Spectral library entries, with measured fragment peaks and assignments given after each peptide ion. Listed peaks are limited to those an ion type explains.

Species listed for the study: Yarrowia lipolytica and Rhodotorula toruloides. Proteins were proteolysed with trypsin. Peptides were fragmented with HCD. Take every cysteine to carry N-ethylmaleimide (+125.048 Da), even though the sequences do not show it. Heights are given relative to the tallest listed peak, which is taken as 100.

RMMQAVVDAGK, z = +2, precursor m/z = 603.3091
129.102		18 = y1-H2O
130.086		7 = y1-NH3
147.112		15 = y1
186.123		9 = y2-H2O
204.134		29 = y2
215.102		5 = int. VD
275.171		53 = y3
309.645		3 = b5 2+
359.179		6 = b6 2+
390.198		18 = y4
408.716		2 = b7 2+
489.266		11 = y5
547.249		5 = b4
594.308		9 = precursor-H2O 2+
594.798		13 = precursor-NH3 2+
618.286		17 = b5
689.358		6 = a6
717.353		24 = b6
788.427		11 = a7
816.422		21 = b7
914.424		7 = b8-NH3
931.448		100 = b8
1002.484		28 = b9
1049.522		2 = y10
1059.507		27 = b10
Reliability: 0.99

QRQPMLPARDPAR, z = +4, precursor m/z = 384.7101
175.118		25 = y1
207.115		4 = b3 2+
220.615		5 = y4-H2O 2+
246.637		4 = b4-H2O 2+
255.642		10 = b4 2+
261.479		8 = y7 3+
268.140		9 = b2-NH3
285.166		9 = b2
343.207		67 = y3
380.207		8 = precursor-H2O 4+
391.716		100 = y7 2+
396.198		21 = b3-NH3
413.225		47 = b3
440.225		35 = y4-H2O
448.259		35 = y8 2+
469.922		5 = y12 3+
513.779		11 = y9 2+
562.303		6 = y10 2+
613.323		9 = a5
624.293		15 = b5-NH3
641.318		21 = b5
668.344		5 = y6-NH3
Reliability: 0.99

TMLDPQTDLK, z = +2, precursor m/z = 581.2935
129.101		2 = y1-H2O
130.086		2 = y1-NH3
147.112		4 = y1
201.122		2 = int. LD-CO
205.099		87 = a2
217.135		3 = int. ML-CO
226.118		3 = int. PQ
229.117		3 = int. LD
233.094		49 = b2
245.130		2 = int. ML
260.196		8 = y2
327.166		2 = int. PQT
328.165		1 = b3-H2O
346.179		6 = b3
351.194		11 = y6 2+
360.158		2 = int. MLD
375.222		3 = y3
442.192		9 = int. DPQT
461.205		6 = b4
476.272		6 = y4
530.774		2 = y9 2+
555.277		4 = int. PQTDL
572.292		2 = precursor-H2O 2+
604.328		2 = y5
683.372		3 = y6-H2O
701.382		100 = y6
798.401		2 = y7-H2O
799.389		1 = y7-NH3
816.408		45 = y7
902.388		1 = b8
929.492		94 = y8
1060.533		2 = y9
Reliability: 0.99

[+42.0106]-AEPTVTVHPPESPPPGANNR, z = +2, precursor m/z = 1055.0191
110.071		2 = imm(H)
175.119		2 = y1
235.118		2 = int. HP
338.181		2 = int. TVH
399.226		2 = int. PTVT
423.190		4 = b4-H2O
441.201		3 = b4
522.258		11 = b5-H2O
540.269		3 = b5
616.807		19 = y12 2+
623.306		15 = b6-H2O
635.350		4 = int. PTVTVH
641.317		6 = b6
676.332		5 = y13-H2O 2+
685.338		10 = y13 2+
722.376		17 = b7-H2O
725.369		2 = y7
734.869		3 = y14 2+
785.393		6 = y15 2+
822.425		14 = y8
834.918		3 = y16 2+
849.446		5 = a8
877.444		30 = b8
909.459		7 = y9
933.981		21 = y18 2+
974.493		2 = b9
998.503		2 = y19 2+
1038.497		3 = y10
1046.023		9 = precursor-H2O 2+
1135.550		9 = y11
1200.592		4 = b11
1215.566		3 = y12-NH3
1232.608		100 = y12
1287.624		5 = b12
1369.666		20 = y13
1468.737		4 = y14
1569.775		3 = y15
Reliability: 0.99